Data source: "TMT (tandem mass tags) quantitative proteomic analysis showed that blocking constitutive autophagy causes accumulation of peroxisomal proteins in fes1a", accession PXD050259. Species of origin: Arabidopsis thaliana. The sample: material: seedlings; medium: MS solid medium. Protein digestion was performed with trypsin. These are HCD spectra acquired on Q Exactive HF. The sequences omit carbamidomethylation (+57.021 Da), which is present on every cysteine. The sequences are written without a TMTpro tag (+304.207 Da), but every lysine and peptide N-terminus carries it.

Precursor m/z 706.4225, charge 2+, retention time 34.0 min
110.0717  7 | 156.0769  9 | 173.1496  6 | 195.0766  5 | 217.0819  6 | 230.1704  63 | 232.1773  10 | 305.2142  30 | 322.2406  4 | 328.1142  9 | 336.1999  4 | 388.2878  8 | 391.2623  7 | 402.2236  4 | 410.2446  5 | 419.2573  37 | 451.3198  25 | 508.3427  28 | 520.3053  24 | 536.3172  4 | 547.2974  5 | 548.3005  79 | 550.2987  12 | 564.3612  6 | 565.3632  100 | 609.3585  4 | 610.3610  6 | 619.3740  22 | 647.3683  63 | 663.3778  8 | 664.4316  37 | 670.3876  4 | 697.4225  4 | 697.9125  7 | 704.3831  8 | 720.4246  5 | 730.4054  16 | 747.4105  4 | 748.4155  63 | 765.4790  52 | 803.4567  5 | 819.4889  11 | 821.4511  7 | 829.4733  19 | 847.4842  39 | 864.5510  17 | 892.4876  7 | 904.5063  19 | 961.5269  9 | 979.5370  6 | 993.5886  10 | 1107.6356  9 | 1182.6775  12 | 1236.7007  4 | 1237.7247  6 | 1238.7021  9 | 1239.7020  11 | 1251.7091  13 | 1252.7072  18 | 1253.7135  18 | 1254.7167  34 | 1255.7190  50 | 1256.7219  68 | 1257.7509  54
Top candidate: NEVTVGGK, 99%
Modifications: only the fixed ones | Explained intensity: 58% | Bond coverage: 7 of 7 | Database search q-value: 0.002 | Measured neutral mass: 1410.830 Da | Residues whose order the peaks leave open: none
Interpreted peaks: 305.21 cleaved tag; 391.26 a1; 419.26 b1; 451.32 y1; 508.34 y2; 520.31 a2; 548.30 b2; 565.36 y3; 619.37 a3; 647.37 b3; 664.43 y4; 697.42 prec-H2O 2+; 697.91 prec-NH3 2+; 720.42 a4; 730.41 b4-H2O; 748.42 b4; 765.48 y5; 819.49 a5; 829.47 b5-H2O; 847.48 b5; 864.55 y6; 904.51 b6; 961.53 b7; 993.59 y7